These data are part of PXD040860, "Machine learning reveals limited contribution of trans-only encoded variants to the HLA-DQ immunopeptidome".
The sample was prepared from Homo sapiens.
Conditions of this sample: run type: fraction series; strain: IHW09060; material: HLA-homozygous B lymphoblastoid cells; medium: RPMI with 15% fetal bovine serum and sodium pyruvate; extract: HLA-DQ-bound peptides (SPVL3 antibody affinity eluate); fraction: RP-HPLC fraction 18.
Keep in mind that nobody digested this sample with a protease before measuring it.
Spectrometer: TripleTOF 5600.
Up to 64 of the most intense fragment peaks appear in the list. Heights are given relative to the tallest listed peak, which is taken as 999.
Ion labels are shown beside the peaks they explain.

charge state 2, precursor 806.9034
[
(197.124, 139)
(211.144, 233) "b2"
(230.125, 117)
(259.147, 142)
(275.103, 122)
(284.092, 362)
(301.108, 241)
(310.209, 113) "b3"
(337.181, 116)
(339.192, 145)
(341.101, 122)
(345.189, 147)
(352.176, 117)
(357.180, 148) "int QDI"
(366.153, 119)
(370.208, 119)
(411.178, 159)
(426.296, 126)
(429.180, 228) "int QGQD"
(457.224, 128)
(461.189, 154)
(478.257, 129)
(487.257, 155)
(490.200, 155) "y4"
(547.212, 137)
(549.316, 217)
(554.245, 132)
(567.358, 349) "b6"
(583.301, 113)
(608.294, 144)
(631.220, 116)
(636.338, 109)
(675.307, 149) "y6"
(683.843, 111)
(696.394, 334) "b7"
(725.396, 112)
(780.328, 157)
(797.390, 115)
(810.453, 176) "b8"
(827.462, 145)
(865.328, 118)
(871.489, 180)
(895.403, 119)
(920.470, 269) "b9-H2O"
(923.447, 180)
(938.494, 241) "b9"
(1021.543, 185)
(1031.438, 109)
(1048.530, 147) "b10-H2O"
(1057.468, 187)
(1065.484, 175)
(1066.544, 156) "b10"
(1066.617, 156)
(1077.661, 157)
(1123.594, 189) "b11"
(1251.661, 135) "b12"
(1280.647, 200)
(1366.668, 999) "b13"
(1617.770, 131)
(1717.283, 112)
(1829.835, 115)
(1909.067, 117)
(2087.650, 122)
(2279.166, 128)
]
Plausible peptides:
1. LPVGTVENQQGQDID (confident)
PTMs: none
Chemical formula: C67H109N19O27
Calculated monoisotopic mass: 1611.7740 Da
Precursor error: +11.3 ppm
Share of listed intensity explained: 37%
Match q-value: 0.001
From protein: 45 kDa calcium-binding protein (SDF4, Q9BRK5)
Location: 261-275
Species: Homo sapiens